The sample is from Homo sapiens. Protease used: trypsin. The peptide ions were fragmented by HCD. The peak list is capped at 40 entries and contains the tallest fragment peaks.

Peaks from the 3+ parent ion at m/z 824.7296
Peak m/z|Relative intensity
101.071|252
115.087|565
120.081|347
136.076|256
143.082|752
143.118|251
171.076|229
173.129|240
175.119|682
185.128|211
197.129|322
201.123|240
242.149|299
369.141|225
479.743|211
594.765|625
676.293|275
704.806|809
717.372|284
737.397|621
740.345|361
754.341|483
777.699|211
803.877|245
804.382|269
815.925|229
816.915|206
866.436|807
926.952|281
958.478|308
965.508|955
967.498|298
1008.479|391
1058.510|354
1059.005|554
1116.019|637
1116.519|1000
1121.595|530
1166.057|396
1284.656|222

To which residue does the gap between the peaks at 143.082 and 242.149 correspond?
The spacing of 99.067 matches valine (V), whose residue mass is 99.068.

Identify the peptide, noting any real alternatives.
AAVDTYC[Carbamidomethyl]RHNYGVVESFTVQR
Probability: 0.99

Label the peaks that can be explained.
* 101.07 = imm Q
* 115.09 = a2
* 120.08 = imm F
* 136.08 = imm Y
* 143.08 = b2
* 173.13 = int. TV-CO
* 175.12 = y1
* 201.12 = int. TV
* 242.15 = b3
* 594.77 = b10(2+)
* 676.29 = b11(2+)
* 704.81 = b12(2+)
* 737.40 = y6
* 754.34 = b13(2+)
* 803.88 = b14(2+)
* 804.38 = b14(2+) iso1
* 866.44 = y7
* 965.51 = y8
* 1058.51 = y17(2+)
* 1059.01 = y17(2+) iso1
* 1116.02 = y18(2+)
* 1116.52 = y18(2+) iso1
* 1121.60 = y10
* 1284.66 = y11

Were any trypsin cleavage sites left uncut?
The count is 1, after R8.